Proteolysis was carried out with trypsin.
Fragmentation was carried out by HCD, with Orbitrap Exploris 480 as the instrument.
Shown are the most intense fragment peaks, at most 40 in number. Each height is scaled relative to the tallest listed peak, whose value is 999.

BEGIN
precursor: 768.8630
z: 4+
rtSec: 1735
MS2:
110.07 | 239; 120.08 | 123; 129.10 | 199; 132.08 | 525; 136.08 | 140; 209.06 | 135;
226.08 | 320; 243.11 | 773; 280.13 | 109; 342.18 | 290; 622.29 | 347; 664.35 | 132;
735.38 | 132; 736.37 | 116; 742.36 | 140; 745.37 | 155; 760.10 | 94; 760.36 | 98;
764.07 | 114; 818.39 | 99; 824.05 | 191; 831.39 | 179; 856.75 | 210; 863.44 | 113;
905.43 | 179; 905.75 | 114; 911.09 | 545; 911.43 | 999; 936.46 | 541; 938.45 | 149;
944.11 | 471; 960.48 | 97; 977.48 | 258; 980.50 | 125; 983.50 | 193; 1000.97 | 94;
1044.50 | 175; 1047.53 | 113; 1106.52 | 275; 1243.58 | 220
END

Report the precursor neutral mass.
It is 3071.423 Da, since (m/z − 1.00728) × 4 gives that value.

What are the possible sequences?
NQVYVEDHSEPLGDFVHENQAAEAFAR [near certain]

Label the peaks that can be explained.
911.43,y24+++ isotope
243.11,b2
911.09,y24+++
936.46,y17++
944.11,y25+++
622.29,y11++
226.08,b2-NH3
342.18,b3
1106.52,y10
977.48,y9
110.07,imm H
1243.58,y11
856.75,y23+++
831.39,y15++
1044.50,y19++
745.37,y13++
742.36,y20+++
136.08,imm Y
664.35,y6
735.38,y7
120.08,imm F
736.37,y13-H2O++
863.44,y8
1000.97,y18++

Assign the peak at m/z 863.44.
The ion y8 gives the peak at m/z 863.44; it corresponds to the last 8 residues (QAAEAFAR), charge 1+.